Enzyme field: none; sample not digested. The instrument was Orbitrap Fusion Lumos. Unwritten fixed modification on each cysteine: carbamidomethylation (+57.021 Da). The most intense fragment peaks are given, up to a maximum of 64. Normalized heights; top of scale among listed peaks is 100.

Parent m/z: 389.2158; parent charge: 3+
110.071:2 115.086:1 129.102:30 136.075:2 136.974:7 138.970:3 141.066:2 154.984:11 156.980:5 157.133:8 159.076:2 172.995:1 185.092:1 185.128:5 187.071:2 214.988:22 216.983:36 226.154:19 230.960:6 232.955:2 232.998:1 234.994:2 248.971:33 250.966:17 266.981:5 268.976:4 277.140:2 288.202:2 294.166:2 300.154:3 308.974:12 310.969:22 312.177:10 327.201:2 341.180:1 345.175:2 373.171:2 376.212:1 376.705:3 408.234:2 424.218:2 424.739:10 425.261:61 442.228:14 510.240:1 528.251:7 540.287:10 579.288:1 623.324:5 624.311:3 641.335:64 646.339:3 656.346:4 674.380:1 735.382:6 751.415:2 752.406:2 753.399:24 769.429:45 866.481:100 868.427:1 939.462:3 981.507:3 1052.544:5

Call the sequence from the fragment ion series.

With a charge of 3+, the precursor at m/z 389.2158 amounts to 1164.626 Da as a neutral molecule.

Take water plus a proton (19.018) as the start and read the y series from the C-terminus:
y2 288.202: +269.184 = a gap (could be L/I + R, in either order)
y3 425.261: +137.059 = H
y4 540.287: +115.026 = D
y5 641.335: +101.048 = T
y6 769.429: +128.094 = K
y7 866.481: +97.052 = P
y8 981.507: +115.026 = D
y9 1052.544: +71.037 = A
Intact peptide (MH+) less the final y ion: 113.09 = L/I

Reading from the N-terminal end, the b series starts at a proton (1.007):
b2 185.128: +184.121 = a gap (could be A + L/I, in either order)
b3 300.154: +115.026 = D

That gives LADPKTDH[269.184]; these steps do not settle the rest. L = Leu or Ile.

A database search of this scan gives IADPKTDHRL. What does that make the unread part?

RL weighs 269.185, for the gap of 269.184.
The peptide's calculated mass is 1164.625 Da.

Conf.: firm
What each peak is: 288.20 [y2]; 425.26 [y3]; 540.29 [y4]; 641.34 [y5]; 769.43 [y6]; 866.48 [y7]; 981.51 [y8]; 1052.54 [y9]; 185.13 [b2]; 300.15 [b3]; 408.23 [y3-NH3]; 623.32 [y5-H2O]; 624.31 [y5-NH3]; 751.42 [y6-H2O]; 752.41 [y6-NH3]; 376.21 [y6-H2O++]; 376.71 [y6-NH3++]; 424.74 [y7-H2O++]; 157.13 [a2]; 159.08 [internal AD-CO]; 187.07 [internal AD]; 226.15 [internal PK]; 294.17 [internal HR]; 327.20 [internal PKT]; 341.18 [internal DPK]; 345.18 [internal KTD]; 442.23 [internal DPKT]; 510.24 [internal TDHR]; 579.29 [internal PKTDH]; 735.38 [internal PKTDHR]; 110.07 [Imm-H]